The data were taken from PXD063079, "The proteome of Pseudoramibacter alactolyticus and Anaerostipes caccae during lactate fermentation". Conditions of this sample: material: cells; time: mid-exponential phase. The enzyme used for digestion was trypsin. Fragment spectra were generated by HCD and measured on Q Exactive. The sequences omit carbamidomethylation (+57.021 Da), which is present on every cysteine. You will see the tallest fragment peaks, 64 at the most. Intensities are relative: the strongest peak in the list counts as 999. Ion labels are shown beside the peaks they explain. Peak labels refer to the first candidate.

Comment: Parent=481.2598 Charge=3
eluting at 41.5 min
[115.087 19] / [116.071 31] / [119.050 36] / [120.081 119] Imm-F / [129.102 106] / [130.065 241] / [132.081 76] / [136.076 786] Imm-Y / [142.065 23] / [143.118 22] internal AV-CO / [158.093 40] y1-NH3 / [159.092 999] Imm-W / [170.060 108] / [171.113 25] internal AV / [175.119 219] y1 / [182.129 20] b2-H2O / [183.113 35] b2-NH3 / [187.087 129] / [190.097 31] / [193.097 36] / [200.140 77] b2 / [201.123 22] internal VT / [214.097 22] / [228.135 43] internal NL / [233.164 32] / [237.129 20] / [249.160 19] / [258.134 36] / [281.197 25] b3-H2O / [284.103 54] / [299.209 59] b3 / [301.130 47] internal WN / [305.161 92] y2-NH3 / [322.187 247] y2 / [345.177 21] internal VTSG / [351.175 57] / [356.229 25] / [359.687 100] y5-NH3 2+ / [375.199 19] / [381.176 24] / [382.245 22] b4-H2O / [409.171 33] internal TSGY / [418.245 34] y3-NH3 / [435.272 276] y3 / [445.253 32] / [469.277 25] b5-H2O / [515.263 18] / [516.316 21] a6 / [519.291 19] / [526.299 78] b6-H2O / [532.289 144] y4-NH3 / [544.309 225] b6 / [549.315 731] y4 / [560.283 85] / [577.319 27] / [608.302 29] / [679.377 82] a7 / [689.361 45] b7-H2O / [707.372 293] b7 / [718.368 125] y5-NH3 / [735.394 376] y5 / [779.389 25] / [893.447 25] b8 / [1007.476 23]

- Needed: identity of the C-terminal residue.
  Residue: arginine (R).

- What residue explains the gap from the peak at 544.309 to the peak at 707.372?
  It works out to 163.063, which fits tyrosine (Y) (residue mass 163.063).

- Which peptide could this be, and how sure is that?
  KAVTSGYWNLFR
Confidence: near certain, 99%
Alternative assignments: none in contention